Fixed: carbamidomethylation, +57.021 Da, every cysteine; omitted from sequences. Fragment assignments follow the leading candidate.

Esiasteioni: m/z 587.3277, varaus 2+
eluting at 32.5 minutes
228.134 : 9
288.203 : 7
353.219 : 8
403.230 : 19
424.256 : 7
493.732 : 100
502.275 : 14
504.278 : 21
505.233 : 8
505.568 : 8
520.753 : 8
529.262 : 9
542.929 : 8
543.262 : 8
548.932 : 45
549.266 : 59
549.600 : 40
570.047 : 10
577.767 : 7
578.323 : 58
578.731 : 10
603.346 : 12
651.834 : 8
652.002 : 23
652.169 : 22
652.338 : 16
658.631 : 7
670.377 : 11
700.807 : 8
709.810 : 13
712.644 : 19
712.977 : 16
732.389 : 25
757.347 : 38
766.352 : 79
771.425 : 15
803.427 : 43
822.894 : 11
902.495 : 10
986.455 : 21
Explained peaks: 288.203 is y2, 403.230 is y3, 504.278 is y4, 603.346 is y5, 732.389 is y6, 803.427 is y7, 902.495 is y8, 502.275 is y9²⁺, 670.377 is b7, 771.425 is b8, 353.219 is b4-H2O, 424.256 is b5-H2O, 578.323 is precursor-H2O²⁺
What it could be:
* GLTVAEVTDLR: 99%
Error: +0.6 ppm
Explained intensity: 29%
Measured neutral mass: 1172.641 Da
Order not shown by the fragments: G1-L2, L10-R11

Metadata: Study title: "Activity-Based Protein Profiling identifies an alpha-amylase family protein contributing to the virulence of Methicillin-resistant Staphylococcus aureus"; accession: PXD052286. The biological source of the sample is Staphylococcus aureus. The protease used was trypsin. Acquisition details: instrument LTQ Orbitrap, fragmentation CID.